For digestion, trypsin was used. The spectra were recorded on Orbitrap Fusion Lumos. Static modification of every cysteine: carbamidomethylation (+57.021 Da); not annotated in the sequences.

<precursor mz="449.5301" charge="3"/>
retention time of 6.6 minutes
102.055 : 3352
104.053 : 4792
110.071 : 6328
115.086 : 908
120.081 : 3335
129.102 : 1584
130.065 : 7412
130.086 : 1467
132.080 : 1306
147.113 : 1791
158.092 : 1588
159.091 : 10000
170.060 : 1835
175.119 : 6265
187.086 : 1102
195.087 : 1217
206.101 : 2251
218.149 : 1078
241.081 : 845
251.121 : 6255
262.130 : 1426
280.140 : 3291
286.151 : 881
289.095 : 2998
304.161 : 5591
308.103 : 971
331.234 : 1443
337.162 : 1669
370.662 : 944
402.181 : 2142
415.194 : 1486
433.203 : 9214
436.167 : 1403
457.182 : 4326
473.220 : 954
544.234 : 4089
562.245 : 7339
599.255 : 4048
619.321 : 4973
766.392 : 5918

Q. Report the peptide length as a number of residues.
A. A total of 11 residues.

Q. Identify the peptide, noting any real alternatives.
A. AAHGFDWEEER 99%

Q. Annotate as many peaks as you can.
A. {"159.091": "imm(W)", "433.203": "y3", "562.245": "y4", "110.071": "imm(H)", "175.119": "y1", "304.161": "y2", "457.182": "int HGFD", "544.234": "y4-H2O", "599.255": "b6", "102.055": "imm(E)", "120.081": "imm(F)", "280.140": "b3", "337.162": "b4", "158.092": "y1-NH3", "415.194": "y3-H2O", "262.130": "b3-H2O", "195.087": "int HG", "115.086": "a2", "286.151": "y2-H2O"}

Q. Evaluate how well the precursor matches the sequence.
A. Since the calculated m/z is 449.5302, the error works out to -0.2 ppm.

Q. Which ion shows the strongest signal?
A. mz=159.091; ion=imm(W); description=the immonium ion of tryptophan

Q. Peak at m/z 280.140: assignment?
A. That's b3 at m/z 280.140, in other words the first 3 residues (AAH), charge 1+.